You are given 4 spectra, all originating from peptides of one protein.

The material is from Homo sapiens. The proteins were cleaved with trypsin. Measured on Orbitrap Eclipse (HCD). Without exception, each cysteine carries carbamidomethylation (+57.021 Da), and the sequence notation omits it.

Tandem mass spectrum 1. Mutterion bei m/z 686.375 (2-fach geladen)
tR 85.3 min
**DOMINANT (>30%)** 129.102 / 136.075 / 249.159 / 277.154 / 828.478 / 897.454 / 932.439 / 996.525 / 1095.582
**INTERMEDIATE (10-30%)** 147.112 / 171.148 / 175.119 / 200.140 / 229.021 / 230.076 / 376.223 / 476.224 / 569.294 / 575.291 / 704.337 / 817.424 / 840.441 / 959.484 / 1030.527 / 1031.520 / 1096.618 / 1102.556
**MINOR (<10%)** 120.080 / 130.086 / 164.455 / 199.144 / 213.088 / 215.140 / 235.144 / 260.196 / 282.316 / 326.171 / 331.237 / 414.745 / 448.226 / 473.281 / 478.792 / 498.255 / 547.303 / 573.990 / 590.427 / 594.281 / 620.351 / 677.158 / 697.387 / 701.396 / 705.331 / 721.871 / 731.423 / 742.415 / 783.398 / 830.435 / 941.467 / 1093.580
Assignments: 175.119: y1 +R; 473.281: y4 +GIQ; 620.351: y5 +F; 840.441: y7 +GY; 897.454: y8 +G; 996.525: y9 +V; 1095.582: y10 +V; 277.154: b2 +LY; 376.223: b3 +V; 249.159: a2; 171.148: int(VV-CO); 199.144: int(VV); 120.080: F immonium; 136.075: Y immonium
Peptide matches:
1. LYVVGGYFGIQR [very strong, 99%]

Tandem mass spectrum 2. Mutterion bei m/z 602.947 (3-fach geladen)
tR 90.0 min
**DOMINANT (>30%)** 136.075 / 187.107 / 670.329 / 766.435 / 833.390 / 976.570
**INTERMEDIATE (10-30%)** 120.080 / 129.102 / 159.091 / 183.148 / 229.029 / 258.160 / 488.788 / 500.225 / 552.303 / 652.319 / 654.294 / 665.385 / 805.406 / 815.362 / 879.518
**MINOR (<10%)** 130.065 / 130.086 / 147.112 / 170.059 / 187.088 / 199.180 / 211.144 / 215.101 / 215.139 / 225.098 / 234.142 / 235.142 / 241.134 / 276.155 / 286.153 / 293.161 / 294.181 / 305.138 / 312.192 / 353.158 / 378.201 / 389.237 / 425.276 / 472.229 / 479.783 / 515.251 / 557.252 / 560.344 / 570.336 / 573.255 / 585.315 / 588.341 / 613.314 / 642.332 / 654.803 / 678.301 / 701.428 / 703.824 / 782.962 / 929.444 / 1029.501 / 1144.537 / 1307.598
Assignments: 147.112: y1 +K; 234.142: y2 +S; 678.301: y5 +EEW; 815.362: y6 +H; 1029.501: y8 +TL; 515.251: y8 2+; 1144.537: y9 +D; 1307.598: y10 +Y; 654.294: y10 2+; 703.824: y11 2+ +V; 215.101: b2 +DV; 129.102: y1-H2O; 130.086: y1-NH3; 187.107: a2; 136.075: Y immonium; 159.091: W immonium
Peptide matches:
1. DVWVYDTLHEEWSK [very strong, 99%]
Probably co-isolated: HSQFIGYPITLYLEK, 3+, precursor 603.66. Ions: 225.098: b2; 276.155: y2; 389.237: y3; 500.225: b4; 665.385: y5; 670.329: b6; 833.390: b7; 879.518: y7; 976.570: y8

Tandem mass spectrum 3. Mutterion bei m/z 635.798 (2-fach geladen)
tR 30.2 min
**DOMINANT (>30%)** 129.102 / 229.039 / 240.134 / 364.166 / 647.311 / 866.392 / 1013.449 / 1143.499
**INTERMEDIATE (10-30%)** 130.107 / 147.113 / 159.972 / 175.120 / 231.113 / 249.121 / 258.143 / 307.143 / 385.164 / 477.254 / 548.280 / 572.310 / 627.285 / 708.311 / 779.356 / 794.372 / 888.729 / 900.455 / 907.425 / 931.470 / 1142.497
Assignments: 147.113: y1 +K; 307.143: y2 +C; 364.166: y3 +G; 477.254: y4 +I; 548.280: y5 +A; 708.311: y6 +C; 779.356: y7 +A; 866.392: y8 +S; 1013.449: y9 +F; 1142.497: y10 +E; 258.143: b2 +KE; 907.425: b8; 129.102: y1-H2O; 240.134: b2-H2O; 627.285: prec-NH3 2+; 1143.499: y10 iso1
Peptide matches:
1. KEFSACAIGCK [very strong, 99%]

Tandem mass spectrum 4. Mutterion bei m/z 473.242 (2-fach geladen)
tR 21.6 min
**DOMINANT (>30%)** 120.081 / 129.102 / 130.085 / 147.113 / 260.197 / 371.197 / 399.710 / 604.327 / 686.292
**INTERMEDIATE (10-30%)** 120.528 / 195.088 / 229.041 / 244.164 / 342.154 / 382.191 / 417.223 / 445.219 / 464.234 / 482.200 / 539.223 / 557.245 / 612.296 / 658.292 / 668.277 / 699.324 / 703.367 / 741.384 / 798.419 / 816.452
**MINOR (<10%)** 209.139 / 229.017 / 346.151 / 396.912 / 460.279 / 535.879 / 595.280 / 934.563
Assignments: 147.113: y1 +K; 260.197: y2 +L; 460.279: y4 +AE; 604.327: y6 +GS; 741.384: y7 +H; 371.197: y7 2+; 798.419: y8 +G; 399.710: y8 2+; 342.154: b3 +FGH; 557.245: b6 +GSA; 686.292: b7 +E; 129.102: y1-H2O; 130.085: y1-NH3; 668.277: b7-H2O; 658.292: a7; 464.234: prec-H2O 2+; 195.088: int(GH); 120.081: F immonium
Peptide matches:
1. FGHGSAELK [very strong, 99%]

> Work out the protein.
Ectoderm-neural cortex protein 1 (ENC1, O14682).

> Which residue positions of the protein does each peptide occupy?
KEFSACAIGCK (331-341), DVWVYDTLHEEWSK (357-370), FGHGSAELK (379-387), LYVVGGYFGIQR (540-551).

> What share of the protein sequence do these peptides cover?
46 of 589 residues (8%).